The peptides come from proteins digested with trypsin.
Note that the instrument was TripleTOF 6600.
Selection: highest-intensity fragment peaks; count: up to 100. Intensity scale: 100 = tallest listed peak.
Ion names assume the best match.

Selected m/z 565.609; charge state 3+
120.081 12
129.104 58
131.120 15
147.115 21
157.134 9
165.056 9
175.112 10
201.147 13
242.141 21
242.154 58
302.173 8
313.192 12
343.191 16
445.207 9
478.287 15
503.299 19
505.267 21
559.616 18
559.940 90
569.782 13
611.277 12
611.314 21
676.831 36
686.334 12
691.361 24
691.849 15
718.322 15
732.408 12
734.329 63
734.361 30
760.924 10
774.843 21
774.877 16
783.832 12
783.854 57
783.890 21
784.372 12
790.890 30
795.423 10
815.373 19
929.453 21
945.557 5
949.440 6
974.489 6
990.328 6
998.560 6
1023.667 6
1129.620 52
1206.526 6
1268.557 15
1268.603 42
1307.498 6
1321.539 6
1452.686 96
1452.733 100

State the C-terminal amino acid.
Lysine, symbol K.

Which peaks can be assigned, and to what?
147.115	y1 +K
505.267	y8^2
611.314	y10^2 +PD
676.831	y11^2 +M
734.329	y12^2 +D
783.854	y13^2 +V
343.191	b3 +KVD
686.334	b6 +MPD
815.373	b7 +E
718.322	b12^2
774.877	b13^2 +L
129.104	y1-H2O
732.408	y6-NH3
559.616	parent-H2O^3
559.940	parent-NH3^3
120.081	imm(F)

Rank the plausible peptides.
  KVDMPDEMRDFALK | 0.99

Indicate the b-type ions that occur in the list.
b3, b6, b7, b12 and b13.

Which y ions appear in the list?
y1, y8, y10, y11, y12 and y13.

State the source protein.
Dynein light chain (T265_10622, A0A074ZCK8), residues 94 to 107.